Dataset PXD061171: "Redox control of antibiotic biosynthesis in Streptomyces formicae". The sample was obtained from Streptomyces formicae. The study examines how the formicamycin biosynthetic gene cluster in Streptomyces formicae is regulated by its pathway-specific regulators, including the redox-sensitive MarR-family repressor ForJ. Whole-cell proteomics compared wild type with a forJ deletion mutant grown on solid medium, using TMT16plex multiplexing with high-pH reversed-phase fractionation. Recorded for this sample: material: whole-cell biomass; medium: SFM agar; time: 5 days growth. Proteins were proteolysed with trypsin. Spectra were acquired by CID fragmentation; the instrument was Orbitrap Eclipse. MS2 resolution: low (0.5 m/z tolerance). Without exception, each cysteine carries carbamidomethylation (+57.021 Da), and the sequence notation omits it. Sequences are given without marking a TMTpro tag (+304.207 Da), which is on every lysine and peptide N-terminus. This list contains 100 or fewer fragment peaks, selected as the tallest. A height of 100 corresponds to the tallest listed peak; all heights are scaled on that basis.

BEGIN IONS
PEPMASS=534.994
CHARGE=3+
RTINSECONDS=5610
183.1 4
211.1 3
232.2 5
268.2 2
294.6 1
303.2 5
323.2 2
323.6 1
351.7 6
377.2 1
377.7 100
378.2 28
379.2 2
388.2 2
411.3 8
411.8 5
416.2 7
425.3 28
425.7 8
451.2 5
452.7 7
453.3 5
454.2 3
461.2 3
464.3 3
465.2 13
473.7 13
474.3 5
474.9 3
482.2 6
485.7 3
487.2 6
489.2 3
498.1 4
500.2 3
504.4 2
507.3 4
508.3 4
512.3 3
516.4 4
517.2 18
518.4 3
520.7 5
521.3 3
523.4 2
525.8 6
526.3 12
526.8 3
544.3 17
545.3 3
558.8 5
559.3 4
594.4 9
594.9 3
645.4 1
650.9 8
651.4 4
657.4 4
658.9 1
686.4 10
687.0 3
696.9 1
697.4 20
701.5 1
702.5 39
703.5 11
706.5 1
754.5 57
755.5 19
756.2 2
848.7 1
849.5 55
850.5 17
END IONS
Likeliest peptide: LLGGGFPIGAIAGR
Match probability: 0.99
Elemental formula: C68[13C]7H124N18[15N]2O18 | Calculated mass: 1601.9578 Da | Intensity explained: 66% | Cleavages seen: 9 of 13 | Protein: Carrier domain-containing protein (KY5_2298c, A0A291Q723) | Location: 354-367 | Protein's organism: Streptomyces formicae
Explained peaks:
232.2 → y2
303.2 → y3
377.7 → y8 2+
416.2 → y4
425.3 → b6 2+
465.2 → b7-H2O 2+ or b7-NH3 2+
473.7 → b7 2+
508.3 → y11 2+
526.3 → y6-H2O
544.3 → y6
545.3 → y6 isotope
558.8 → b9 2+
594.4 → b10 2+
650.9 → b11 2+
657.4 → y7
686.4 → b12 2+
702.5 → b5
703.5 → b5 isotope
754.5 → y8
755.5 → y8 isotope
849.5 → b6
850.5 → b6 isotope